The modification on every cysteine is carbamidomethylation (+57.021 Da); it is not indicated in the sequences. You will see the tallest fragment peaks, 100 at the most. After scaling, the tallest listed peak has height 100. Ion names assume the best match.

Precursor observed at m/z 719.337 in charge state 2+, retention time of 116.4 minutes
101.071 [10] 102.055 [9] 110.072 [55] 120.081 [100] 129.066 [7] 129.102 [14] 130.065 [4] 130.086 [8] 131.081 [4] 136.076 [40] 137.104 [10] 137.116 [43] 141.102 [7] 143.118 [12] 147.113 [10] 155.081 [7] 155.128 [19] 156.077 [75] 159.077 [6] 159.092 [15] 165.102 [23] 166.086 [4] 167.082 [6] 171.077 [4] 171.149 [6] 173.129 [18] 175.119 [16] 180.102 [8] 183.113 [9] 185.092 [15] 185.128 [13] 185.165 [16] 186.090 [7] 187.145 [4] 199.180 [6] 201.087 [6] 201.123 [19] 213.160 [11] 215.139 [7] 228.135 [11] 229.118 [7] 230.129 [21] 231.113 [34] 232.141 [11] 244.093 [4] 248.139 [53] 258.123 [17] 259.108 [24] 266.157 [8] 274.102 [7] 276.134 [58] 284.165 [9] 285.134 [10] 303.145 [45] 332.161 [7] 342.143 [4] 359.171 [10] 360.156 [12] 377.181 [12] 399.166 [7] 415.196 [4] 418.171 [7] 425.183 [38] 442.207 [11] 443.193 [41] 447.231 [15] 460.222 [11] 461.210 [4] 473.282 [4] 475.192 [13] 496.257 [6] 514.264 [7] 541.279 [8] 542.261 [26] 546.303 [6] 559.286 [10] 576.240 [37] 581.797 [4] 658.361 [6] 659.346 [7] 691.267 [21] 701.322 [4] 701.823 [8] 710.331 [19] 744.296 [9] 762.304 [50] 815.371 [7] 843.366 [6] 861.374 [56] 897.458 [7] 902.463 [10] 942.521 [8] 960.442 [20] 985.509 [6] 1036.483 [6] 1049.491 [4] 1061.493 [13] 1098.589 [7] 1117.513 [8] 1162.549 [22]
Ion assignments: y1 156.077, y2 303.145, y3 418.171, y4 475.192, y5 576.240, y6 691.267, y7 762.304, y8 861.374, y9 960.442, y10 1061.493, b2 276.134, b3 377.181, y2-H2O 285.134, y7-H2O 744.296, y8-H2O 843.366, b2-H2O 258.123, b2-NH3 259.108, b3-H2O 359.171, b3-NH3 360.156, b4-H2O 460.222, b5-H2O 559.286, b6-H2O 658.361, b6-NH3 659.346, b11-H2O 1117.513, a1 101.071, a2 248.139, prec-H2O(2+) 710.331, int TG-CO 131.081, int TG 159.077, int TV-CO 173.129, int TV-H2O 183.113, int TV 201.123, int DTG 274.102, Imm-H 110.072, Imm-F 120.081
Assignment: QFTTVVADTGDFH (prob. 99%)
Mods: none
Elemental formula: C64H92N16O22
Calculated monoisotopic mass: 1436.6572 Da
Explained intensity: 53%
Residues the ladder does not order: Q1-F2

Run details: Species: Homo sapiens. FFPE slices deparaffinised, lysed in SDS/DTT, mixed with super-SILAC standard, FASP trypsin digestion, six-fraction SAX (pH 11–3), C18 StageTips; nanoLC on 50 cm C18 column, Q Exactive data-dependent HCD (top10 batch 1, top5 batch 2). Experimental condition: material: formalin-fixed paraffin-embedded tumor tissue; clinical group: diffuse large B-cell lymphoma; mixed: patient tumor and super-SILAC cell line standard; extract: tryptic peptides, strong anion exchange fractionation. Fragmentation was done with HCD.